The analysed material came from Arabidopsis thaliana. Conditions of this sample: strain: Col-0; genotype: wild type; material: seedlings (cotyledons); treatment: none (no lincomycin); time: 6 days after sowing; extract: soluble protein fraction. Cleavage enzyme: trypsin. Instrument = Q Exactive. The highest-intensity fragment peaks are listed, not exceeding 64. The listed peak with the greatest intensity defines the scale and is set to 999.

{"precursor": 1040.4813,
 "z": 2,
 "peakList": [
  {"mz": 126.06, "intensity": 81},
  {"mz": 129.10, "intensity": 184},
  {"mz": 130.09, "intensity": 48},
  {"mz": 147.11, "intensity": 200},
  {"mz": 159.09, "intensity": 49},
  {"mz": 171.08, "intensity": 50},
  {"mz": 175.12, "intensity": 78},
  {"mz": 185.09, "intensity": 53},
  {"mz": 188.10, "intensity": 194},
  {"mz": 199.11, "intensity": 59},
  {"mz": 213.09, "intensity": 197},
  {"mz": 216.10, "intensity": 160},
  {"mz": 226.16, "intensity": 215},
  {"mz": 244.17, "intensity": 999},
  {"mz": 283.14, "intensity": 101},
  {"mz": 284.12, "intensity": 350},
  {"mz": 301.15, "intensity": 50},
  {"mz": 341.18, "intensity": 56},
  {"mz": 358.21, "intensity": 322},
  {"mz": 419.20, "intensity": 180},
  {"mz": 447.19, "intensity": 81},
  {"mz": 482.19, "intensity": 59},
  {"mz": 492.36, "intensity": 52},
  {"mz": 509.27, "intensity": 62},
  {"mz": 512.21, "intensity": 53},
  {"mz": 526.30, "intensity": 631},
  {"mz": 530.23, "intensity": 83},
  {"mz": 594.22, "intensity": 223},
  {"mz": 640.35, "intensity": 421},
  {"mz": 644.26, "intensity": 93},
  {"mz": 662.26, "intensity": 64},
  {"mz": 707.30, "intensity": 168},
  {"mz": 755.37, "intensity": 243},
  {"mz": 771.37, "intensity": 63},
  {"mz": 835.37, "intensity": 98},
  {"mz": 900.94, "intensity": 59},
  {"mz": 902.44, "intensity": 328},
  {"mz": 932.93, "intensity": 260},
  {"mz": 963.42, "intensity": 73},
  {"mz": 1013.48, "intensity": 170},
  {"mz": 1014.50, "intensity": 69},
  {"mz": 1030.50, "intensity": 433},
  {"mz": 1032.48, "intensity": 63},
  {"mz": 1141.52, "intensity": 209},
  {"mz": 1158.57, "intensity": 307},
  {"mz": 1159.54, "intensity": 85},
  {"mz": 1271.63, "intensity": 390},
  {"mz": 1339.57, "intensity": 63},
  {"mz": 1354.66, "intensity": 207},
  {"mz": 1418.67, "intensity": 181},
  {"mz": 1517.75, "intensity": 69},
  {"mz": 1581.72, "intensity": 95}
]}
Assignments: 147.11 y1; 244.17 y2; 358.21 y3; 526.30 y5; 640.35 y6; 755.37 y7; 902.44 y8; 1030.50 y9; 1158.57 y10; 1271.63 y11; 1418.67 y12; 1581.72 y13; 932.93 y16^2; 216.10 b2; 129.10 y1-18; 130.09 y1-17; 226.16 y2-18; 341.18 y3-17; 509.27 y5-17; 1013.48 y9-17; 1141.52 y10-17; 1517.75 y13-64; 900.94 y16-64^2; 482.19 b5-17; 644.26 b6-18; 188.10 a2; 185.09 internal-PD-28; 199.11 internal-TP; 213.09 internal-PD; 283.14 internal-NPA; 284.12 internal-PDA; 447.19 internal-PDAY; 594.22 internal-PDAYM[+15.9949]
Candidate: NTPDAYM[+15.9949]LQQFDNPANPK - 99%
PTMs: oxidation on M7; Theoretical neutral mass: 2078.9368 Da; Mass error: +5.4 ppm; Intensity explained: 82%; Backbone bonds with an ion: 13 of 17; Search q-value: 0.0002; Precursor neutral mass: 2078.948 Da